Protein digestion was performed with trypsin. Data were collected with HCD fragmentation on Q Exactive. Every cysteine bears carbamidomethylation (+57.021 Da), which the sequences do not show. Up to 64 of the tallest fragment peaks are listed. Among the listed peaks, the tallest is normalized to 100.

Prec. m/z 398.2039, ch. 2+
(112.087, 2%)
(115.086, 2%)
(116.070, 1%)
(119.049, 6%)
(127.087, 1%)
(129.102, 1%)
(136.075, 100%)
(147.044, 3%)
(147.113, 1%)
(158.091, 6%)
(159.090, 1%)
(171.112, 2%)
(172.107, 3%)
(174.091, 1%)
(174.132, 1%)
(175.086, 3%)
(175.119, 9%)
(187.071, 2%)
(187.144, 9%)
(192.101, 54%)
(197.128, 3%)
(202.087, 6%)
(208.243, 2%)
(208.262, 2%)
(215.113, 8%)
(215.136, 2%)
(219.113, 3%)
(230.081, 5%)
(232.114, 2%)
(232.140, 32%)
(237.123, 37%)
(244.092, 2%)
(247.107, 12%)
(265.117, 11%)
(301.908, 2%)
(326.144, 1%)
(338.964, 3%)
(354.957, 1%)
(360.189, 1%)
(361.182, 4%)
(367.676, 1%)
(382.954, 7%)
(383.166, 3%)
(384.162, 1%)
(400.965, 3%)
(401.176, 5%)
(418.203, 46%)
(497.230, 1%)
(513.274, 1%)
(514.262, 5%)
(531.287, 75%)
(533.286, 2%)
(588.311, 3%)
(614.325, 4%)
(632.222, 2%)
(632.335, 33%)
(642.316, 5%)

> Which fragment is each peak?
175.119 y1; 232.140 y2; 361.182 y3; 418.203 y4; 531.287 y5; 632.335 y6; 265.117 b2; 158.091 y1-NH3; 215.113 y2-NH3; 401.176 y4-NH3; 513.274 y5-H2O; 514.262 y5-NH3; 614.325 y6-H2O; 247.107 b2-H2O; 360.189 b3-H2O; 237.123 a2; 171.112 internal-LG; 187.071 internal-GE; 187.144 internal-TL-CO; 197.128 internal-TL-H2O; 215.136 internal-TL; 244.092 internal-GEG; 112.087 imm(R-NH3); 136.075 imm(Y)

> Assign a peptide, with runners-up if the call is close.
{"YTLGEGR": "99%"}

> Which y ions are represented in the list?
y1, y2, y3, y4, y5 and y6.